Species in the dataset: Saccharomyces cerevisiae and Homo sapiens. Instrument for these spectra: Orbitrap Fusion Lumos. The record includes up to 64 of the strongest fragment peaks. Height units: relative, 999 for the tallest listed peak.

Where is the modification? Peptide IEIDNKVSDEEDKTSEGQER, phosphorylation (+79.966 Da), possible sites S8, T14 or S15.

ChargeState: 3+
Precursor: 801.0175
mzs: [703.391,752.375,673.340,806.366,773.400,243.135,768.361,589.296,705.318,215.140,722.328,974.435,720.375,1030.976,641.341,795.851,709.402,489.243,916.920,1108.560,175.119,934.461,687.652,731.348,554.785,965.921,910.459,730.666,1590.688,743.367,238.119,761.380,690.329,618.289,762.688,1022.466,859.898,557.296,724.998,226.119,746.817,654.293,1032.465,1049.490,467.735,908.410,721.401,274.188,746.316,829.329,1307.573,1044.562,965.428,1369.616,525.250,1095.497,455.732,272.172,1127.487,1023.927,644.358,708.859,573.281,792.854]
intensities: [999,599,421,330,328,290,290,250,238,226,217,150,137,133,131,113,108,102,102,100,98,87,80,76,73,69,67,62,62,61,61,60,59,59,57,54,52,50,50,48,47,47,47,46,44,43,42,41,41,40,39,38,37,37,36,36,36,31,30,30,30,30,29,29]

The modification must be on S8, not on T14, to fit y11++ at 654.293, y7 at 806.366 and y8 at 934.461. S8 accounts for y6 at 705.318, y7 at 806.366 and y8 at 934.461, which S15 cannot do. The modified residue is S8: IEIDNKVS(ph)DEEDKTSEGQER.

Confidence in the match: 99%
Ion assignments: 175.119 = y1, 215.140 = a2, 243.135 = b2, 467.735 = y8++, 489.243 = y4, 525.250 = y9++, 618.289 = y5, 654.293 = y11++, 705.318 = y6, 746.316 = y13-H3PO4++, 746.817 = y13-H3PO4++ iso1, 768.361 = parent-H3PO4+++, 795.851 = y14-H3PO4++, 806.366 = y7, 859.898 = y15-H3PO4++, 916.920 = y16-H3PO4++, 934.461 = y8, 974.435 = y17-H3PO4++, 1030.976 = y18-H3PO4++, 1032.465 = y9-NH3, 1049.490 = y9, 1095.497 = y19-H3PO4++, 1307.573 = y11, 1369.616 = b12-H3PO4, 1590.688 = y14-H3PO4